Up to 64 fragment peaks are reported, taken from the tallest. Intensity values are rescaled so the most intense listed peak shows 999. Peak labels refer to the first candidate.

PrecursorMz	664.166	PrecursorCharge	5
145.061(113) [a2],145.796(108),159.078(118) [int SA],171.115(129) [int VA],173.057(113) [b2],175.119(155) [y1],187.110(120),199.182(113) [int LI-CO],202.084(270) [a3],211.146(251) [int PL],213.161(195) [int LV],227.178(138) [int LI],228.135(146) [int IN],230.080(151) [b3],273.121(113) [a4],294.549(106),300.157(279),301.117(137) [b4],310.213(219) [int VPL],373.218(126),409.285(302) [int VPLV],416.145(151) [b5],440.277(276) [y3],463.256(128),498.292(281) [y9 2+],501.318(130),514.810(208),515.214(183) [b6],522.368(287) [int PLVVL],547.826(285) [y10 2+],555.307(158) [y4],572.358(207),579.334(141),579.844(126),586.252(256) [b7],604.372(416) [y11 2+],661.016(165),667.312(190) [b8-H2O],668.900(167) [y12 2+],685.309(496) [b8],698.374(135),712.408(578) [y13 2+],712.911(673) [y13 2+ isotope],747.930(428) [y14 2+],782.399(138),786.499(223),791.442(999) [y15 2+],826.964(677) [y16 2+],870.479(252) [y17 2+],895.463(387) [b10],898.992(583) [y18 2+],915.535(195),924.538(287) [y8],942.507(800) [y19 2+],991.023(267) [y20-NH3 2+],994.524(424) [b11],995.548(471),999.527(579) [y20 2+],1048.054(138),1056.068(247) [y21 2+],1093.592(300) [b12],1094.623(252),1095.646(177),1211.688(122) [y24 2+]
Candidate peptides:
1. GDGADVAVPLVVLINSGSASASEIVAGALKDHKR (prob. 99%)
Modified residues: none
Monoisotopic mass: 3315.7787 Da
Matched intensity: 79%
Bond coverage: 27 of 33
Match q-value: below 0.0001
Protein: Peptidase S41 (C3Y92_08040, A0A4V0YQR1)
Protein positions: 272-305
Residues whose order the peaks leave open: G1-D2, P9-L10, G27-K30, H32-K33

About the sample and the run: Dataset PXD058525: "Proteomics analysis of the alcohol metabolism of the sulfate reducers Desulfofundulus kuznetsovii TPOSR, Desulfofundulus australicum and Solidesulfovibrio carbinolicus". Sample conditions: material: cells; genotype: wild type; treatment: electron donor: ethanol; dose: 20 mM; medium: sulfate basal medium with cobalt and vitamin B12; time: mid-exponential phase. Protein digestion was performed with trypsin. The mass spectrometer used was Orbitrap Exploris 480, with HCD as the fragmentation method.